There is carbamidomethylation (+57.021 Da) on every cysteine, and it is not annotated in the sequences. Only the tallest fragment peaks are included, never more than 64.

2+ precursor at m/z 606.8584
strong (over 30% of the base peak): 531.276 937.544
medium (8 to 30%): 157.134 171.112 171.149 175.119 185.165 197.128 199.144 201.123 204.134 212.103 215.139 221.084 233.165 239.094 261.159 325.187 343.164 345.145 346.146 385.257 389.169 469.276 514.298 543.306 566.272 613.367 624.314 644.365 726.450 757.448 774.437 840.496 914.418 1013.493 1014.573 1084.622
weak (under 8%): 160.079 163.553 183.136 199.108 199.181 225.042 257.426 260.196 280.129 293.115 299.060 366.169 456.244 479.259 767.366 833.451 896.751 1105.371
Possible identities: {"KFPNLVEPLR": "99%"}
Mods: none
Calculated monoisotopic mass: 1211.7026 Da
From protein: Ribonuclease R (rnr, O67834)
Position in protein: 379-388
Residues the ladder does not order: P8-L9
Annotated peaks: 175.12 y1; 325.19 int PNL; 385.26 y3; 456.24 int NLVE; 469.28 y8^2; 514.30 y4; 613.37 y5; 726.45 y6; 840.50 y7; 937.54 y8; 1084.62 y9

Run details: Organism(s): Aquifex aeolicus. The sample: strain: VF5; material: cells; medium: SME mineral medium with thiosulfate under H2/CO2; time: late exponential phase; extract: total protein extract (5% SDS), S-Trap digestion. Digestion protease: trypsin. Precursors were fragmented using HCD; instrument: Q Exactive.